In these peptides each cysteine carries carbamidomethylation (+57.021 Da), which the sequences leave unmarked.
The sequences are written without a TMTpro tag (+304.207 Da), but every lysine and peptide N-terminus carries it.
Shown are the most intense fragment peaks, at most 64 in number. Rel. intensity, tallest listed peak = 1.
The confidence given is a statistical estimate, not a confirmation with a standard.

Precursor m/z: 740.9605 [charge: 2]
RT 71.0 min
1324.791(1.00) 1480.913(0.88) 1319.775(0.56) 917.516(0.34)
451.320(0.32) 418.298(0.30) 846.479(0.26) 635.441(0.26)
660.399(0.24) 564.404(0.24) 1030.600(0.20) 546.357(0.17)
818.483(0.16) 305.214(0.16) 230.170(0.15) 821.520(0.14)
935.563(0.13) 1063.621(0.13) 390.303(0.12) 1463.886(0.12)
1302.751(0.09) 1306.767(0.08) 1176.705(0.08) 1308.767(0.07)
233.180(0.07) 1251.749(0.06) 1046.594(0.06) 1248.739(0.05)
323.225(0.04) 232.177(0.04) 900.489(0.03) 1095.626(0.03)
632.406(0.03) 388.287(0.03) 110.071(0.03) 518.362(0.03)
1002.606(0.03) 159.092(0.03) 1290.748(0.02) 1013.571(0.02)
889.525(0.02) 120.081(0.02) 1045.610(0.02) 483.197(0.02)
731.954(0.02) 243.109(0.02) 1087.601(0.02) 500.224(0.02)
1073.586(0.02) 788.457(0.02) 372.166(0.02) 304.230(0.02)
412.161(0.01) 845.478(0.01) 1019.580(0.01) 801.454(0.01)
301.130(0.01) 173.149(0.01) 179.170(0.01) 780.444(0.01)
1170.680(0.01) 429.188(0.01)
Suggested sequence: LQNWALK
Certainty: 0.99
PTMs: only the fixed ones
Calculated monoisotopic mass: 1479.9059 Da
Mass error: +0.4 ppm
Intensity explained: 62%
Bond coverage: 6 of 6
Protein's organism: Rattus norvegicus
Stretches of unproven order: none
Interpreted peaks:
mz,ion
159.09,Imm-W
243.11,int QN
301.13,int NW
305.21,tag ion
372.17,int NWA
390.30,a1
418.30,b1
429.19,int QNW
451.32,y1
500.22,int QNWA
518.36,a2
546.36,b2
564.40,y2
632.41,a3
635.44,y3
660.40,b3
731.95,p-H2O++
818.48,a4
821.52,y4
846.48,b4
889.53,a5
900.49,b5-NH3
917.52,b5
935.56,y5
1002.61,a6
1013.57,b6-NH3
1030.60,b6
1046.59,y6-NH3
1063.62,y6
1480.91,p

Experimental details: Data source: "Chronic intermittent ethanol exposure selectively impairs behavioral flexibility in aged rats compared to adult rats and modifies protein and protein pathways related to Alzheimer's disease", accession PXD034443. The sample is from Rattus norvegicus. Digestion enzyme: trypsin. Spectra were acquired on Q Exactive HF.